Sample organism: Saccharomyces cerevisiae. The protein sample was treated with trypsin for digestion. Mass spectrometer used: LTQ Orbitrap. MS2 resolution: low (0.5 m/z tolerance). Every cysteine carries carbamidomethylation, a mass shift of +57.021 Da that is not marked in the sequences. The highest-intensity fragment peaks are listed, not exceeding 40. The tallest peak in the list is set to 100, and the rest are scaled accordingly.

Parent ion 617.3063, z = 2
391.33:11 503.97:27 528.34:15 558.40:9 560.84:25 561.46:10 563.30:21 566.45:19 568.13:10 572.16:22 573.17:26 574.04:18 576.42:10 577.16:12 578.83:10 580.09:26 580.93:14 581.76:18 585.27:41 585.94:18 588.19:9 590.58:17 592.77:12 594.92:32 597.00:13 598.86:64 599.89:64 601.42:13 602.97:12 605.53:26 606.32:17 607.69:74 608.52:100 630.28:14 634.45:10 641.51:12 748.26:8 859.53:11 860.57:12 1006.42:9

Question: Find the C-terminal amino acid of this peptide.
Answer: The residue is arginine (R).

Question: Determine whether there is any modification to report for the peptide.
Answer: Yes. The peptide carries the following: oxidation on M5.

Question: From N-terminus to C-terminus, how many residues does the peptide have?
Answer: The peptide has 10 residues.

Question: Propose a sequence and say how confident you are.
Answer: INFAM[+15.9949]IHTDR - confident

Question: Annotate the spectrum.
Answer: 608.52 [prec-H2O++]; 503.97 [y8++]; 560.84 [y9++]; 528.34 [y4]; 641.51 [y5]; 391.33 [y3]; 859.53 [y7]; 1006.42 [y8]

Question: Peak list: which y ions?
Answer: y3, y4, y5, y7, y8 and y9.

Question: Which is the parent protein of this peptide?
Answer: Ribose-phosphate pyrophosphokinase 1 (PRS1, P32895), residues 187 to 196.

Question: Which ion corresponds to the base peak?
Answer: The peak at m/z 608.52 comes from prec-H2O++, that is, the whole peptide after loss of water.

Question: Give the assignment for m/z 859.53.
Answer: m/z 859.53 is y7: the last 7 residues (AMIHTDR), charge 1+.